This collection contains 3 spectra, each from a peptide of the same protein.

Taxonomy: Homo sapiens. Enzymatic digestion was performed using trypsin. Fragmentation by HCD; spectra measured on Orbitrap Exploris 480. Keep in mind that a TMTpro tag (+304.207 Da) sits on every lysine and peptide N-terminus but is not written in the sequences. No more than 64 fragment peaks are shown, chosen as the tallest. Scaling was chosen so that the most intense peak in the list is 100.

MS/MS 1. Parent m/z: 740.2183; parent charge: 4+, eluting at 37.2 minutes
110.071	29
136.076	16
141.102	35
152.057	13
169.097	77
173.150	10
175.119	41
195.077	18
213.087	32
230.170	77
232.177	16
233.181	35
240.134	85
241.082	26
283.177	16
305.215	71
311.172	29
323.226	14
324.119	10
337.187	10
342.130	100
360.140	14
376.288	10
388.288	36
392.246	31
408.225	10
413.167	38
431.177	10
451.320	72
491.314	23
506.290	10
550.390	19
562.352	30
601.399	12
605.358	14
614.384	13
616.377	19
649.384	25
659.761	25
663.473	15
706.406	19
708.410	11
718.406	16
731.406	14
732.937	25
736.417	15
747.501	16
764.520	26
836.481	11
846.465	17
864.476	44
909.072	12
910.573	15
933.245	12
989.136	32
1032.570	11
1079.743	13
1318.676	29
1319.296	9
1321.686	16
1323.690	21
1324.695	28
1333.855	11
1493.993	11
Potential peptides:
- SVASSQPAKPTKVTLVK - confident, 99%
Fragment assignments: 451.32 y1, 550.39 y2, 663.47 y3, 764.52 y4, 1493.99 y8, 747.50 y8(2+), 392.25 b1, 491.31 b2, 562.35 b3, 649.38 b4, 736.42 b5, 864.48 b6, 1032.57 b8, 732.94 b9(2+), 718.41 b5-H2O, 846.47 b6-H2O, 836.48 a6, 601.40 internal PAK, 305.22 whole tag

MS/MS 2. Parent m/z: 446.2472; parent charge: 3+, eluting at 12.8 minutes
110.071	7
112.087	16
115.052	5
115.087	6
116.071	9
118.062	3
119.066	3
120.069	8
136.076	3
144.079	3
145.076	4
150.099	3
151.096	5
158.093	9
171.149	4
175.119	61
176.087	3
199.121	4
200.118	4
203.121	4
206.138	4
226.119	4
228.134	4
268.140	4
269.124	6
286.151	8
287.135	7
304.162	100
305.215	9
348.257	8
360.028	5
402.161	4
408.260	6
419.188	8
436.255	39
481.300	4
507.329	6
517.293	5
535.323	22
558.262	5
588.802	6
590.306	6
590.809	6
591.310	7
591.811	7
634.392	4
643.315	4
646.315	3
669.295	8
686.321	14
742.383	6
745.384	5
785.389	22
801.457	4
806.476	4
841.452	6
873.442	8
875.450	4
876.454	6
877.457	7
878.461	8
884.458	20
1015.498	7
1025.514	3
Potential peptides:
- MVVQRDER - confident, 99%
Fragment assignments: 175.12 y1, 304.16 y2, 419.19 y3, 436.26 b1, 535.32 b2, 634.39 b3, 517.29 b6(2+), 158.09 y1-NH3, 286.15 y2-H2O, 287.14 y2-NH3, 402.16 y3-NH3, 558.26 y4-NH3, 686.32 y5-NH3, 785.39 y6-NH3, 884.46 y7-NH3, 408.26 a1, 507.33 a2, 228.13 internal VQ, 112.09 R-NH3 immonium, 305.22 whole tag

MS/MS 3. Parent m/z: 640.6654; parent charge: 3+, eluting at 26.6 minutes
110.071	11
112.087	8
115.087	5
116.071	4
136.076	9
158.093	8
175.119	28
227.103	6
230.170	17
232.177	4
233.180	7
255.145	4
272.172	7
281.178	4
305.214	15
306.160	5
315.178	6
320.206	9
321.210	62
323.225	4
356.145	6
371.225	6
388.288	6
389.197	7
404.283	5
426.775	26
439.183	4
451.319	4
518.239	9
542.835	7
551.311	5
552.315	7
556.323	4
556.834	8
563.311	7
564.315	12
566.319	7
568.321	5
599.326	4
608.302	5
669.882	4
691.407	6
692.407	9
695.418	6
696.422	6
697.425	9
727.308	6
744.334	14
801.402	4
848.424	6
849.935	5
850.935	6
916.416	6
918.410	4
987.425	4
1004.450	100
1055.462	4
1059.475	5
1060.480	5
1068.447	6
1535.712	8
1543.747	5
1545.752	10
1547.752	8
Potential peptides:
- KDPYPEEM(ox)MR - probable, 95%
- KDPYPEEMM(ox)R - unlikely, 5%
The fragments leave the site open.
Fragment assignments under the best match: 175.12 y1, 306.16 y2, 227.10 y3(2+), 356.15 y5(2+), 1068.45 y8, 426.78 b2(2+), 556.83 b4(2+), 669.88 b6(2+), 158.09 y1-NH3, 389.20 y3-CH4SO, 518.24 y4-CH4SO, 744.33 y6-CH4SO, 1004.45 y8-CH4SO, 112.09 R-NH3 immonium, 136.08 Y immonium, 305.21 whole tag

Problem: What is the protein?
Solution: Tight junction protein 1 (TJP1, Q07157).